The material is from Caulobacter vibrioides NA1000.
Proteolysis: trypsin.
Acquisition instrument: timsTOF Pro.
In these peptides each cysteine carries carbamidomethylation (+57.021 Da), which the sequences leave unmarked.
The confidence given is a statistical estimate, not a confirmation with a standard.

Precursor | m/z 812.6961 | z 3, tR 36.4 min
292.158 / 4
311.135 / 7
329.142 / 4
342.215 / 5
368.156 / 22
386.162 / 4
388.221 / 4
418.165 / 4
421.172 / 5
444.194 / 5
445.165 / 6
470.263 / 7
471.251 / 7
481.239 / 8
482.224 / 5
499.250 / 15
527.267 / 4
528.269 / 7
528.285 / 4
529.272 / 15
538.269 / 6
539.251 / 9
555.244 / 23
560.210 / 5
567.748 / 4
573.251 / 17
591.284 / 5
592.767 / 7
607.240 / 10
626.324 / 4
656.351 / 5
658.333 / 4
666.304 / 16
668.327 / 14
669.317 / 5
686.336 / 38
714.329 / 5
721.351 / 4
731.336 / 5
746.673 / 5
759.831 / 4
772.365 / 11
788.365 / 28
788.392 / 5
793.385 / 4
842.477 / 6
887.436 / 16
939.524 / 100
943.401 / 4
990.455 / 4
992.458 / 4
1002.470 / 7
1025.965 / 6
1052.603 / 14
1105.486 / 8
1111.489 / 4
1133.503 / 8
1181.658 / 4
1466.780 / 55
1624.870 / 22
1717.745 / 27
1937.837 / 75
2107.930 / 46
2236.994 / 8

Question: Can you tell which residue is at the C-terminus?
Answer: That is lysine (K).

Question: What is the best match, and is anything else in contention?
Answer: EAQGLGYAEADPTMDVGGFDAGHK (confidence 99%)

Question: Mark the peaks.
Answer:
| m/z | ion |
|---|---|
| 527.267 | y_5 |
| 731.336 | y_7 |
| 788.365 | y_8 |
| 887.436 | y_9 |
| 1002.470 | y_10 |
| 1133.503 | y_11 |
| 666.304 | y_13++ |
| 1717.745 | y_17 |
| 1937.837 | y_19 |
| 1025.965 | y_20++ |
| 2107.930 | y_21 |
| 329.142 | b_3 |
| 386.162 | b_4 |
| 499.250 | b_5 |
| 990.455 | b_10 |
| 1105.486 | b_11 |
| 714.329 | y_7-NH3 |
| 311.135 | b_3-H2O |
| 368.156 | b_4-H2O |
| 481.239 | b_5-H2O |
| 482.224 | b_5-NH3 |
| 538.269 | b_6-H2O |
| 539.251 | b_6-NH3 |
| 772.365 | b_8-H2O |
| 421.172 | int GYAE |
Apparently also in the isolation window: SAPSTEIPPSIEIAGR (2+), giving b_6 573.251, b_7 686.336, y_8 842.477, y_9 939.524, y_10 1052.603, y_11 1181.658, y_14 1466.780